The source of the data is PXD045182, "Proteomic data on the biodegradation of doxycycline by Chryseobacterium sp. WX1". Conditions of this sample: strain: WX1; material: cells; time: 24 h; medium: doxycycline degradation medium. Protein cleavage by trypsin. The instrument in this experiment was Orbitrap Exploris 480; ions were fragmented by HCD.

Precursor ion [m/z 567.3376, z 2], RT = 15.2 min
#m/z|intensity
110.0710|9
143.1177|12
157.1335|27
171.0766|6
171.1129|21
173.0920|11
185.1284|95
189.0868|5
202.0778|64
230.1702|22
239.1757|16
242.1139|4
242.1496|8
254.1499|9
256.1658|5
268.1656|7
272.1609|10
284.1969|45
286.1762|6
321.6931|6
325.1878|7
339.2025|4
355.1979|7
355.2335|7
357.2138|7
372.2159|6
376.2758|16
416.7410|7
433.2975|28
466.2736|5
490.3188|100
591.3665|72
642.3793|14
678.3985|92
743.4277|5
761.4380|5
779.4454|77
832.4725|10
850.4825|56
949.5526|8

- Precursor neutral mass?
  By the relation M = (m/z − 1.00728) × 2, M is 1132.661 Da.

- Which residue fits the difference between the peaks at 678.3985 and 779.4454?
  The observed gap, 101.0469, agrees with the residue mass of threonine (T), 101.0477.

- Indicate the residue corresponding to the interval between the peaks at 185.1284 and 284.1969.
  The spacing comes out at 99.0685. That corresponds to valine (V), residue mass 99.0684.

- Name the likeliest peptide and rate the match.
  LAVATSTGGK[+229.1629]
Match confidence: 0.99

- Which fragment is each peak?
  internal AV-CO	143.1177
a2	157.1335
internal TS-H2O	171.0766
internal AV	171.1129
internal AT	173.0920
b2	185.1284
internal TS	189.0868
intact tag	230.1702
internal AVA	242.1496
internal VAT-H2O	254.1499
internal VAT	272.1609
b3	284.1969
b4	355.2335
y1	376.2758
y7-H2O++	416.7410
y2	433.2975
y8-H2O++	466.2736
y3	490.3188
y4	591.3665
y5	678.3985
y6-H2O	761.4380
y6	779.4454
y7-H2O	832.4725
y7	850.4825
y8	949.5526

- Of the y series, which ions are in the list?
  y1, y2, y3, y4, y5, y6, y7 and y8.